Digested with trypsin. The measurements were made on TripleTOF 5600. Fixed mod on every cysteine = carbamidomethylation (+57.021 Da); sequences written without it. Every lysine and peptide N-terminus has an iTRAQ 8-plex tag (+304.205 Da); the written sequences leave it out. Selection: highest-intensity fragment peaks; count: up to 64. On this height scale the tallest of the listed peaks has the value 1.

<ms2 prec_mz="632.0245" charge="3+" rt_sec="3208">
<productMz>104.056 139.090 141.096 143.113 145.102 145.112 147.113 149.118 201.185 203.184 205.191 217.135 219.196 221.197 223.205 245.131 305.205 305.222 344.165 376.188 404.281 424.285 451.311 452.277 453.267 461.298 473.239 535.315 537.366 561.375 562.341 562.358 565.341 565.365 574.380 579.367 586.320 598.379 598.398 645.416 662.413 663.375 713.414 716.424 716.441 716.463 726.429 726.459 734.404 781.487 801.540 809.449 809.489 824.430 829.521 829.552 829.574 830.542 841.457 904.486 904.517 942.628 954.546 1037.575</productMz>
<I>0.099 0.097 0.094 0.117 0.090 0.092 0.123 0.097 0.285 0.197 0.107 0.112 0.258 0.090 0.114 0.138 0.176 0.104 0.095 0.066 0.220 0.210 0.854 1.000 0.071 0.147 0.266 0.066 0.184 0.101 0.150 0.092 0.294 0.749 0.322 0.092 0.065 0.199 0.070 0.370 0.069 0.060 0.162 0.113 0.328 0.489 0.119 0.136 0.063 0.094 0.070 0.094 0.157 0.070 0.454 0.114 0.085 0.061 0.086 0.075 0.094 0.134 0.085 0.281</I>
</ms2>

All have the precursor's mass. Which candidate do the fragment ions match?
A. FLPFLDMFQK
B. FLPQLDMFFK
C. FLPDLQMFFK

A, sequence FLPFLDMFQK.

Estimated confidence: 99%
Marked peaks: imm. M = 104.056, a1 = 424.285, y1 = 451.311, b1 = 452.277, PFLD internal = 473.239, a2 = 537.366, y2-NH3 = 562.358, b2 = 565.365, y2 = 579.367, b3 = 662.413, y3 = 726.459, a4 = 781.487, b4 = 809.489, b6 = 1037.575